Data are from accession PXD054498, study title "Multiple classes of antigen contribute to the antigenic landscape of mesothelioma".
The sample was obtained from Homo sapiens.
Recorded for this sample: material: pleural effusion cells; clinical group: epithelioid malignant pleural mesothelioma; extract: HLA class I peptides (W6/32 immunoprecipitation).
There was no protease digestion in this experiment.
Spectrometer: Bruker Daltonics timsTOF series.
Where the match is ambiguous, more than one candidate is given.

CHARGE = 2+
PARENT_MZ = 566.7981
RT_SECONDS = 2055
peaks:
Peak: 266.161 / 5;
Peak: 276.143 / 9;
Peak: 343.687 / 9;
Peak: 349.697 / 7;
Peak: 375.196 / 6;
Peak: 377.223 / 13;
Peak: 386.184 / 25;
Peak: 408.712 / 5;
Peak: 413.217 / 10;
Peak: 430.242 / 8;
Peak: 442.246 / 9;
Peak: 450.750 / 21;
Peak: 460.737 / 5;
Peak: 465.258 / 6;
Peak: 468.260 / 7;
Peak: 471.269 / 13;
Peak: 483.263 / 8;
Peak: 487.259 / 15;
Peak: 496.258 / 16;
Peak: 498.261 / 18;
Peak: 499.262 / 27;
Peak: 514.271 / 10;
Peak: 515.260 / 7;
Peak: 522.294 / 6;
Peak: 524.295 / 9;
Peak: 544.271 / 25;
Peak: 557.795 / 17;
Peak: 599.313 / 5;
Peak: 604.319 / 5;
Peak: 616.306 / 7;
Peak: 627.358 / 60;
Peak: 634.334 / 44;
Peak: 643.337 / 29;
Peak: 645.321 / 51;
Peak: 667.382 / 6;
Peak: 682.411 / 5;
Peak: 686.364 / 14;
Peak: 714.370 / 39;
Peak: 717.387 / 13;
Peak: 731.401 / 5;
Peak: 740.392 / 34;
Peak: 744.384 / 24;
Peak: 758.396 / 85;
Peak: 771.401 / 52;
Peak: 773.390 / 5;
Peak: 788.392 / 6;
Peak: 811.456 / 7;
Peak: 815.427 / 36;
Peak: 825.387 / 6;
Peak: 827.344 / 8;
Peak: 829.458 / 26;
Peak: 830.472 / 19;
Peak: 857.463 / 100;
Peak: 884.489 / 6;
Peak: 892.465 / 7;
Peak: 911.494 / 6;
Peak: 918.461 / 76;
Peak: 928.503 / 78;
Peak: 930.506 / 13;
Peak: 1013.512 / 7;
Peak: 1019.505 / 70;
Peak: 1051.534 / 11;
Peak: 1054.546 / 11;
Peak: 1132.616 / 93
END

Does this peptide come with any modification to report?
No, there is none to report.

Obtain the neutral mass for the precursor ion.
In daltons, 1131.582, from (m/z − 1.00728) × 2.

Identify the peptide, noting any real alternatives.
LTFHKMVAW 0.99

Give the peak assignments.
857.46 → b7
758.40 → b6
928.50 → b8
918.46 → y7
1019.51 → y8
627.36 → b5
771.40 → y6
634.33 → y5
740.39 → b6-H2O
499.26 → b4
829.46 → a7
544.27 → internal FHKM
386.18 → internal TFH
830.47 → a7 isotope
557.80 → precursor-H2O(2+)
471.27 → a4
514.27 → internal TFHK
430.24 → internal KMVA
375.20 → y3
266.16 → internal HK

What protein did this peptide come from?
NADPH oxidase 2 (CYBB, P04839), residues 98 to 106.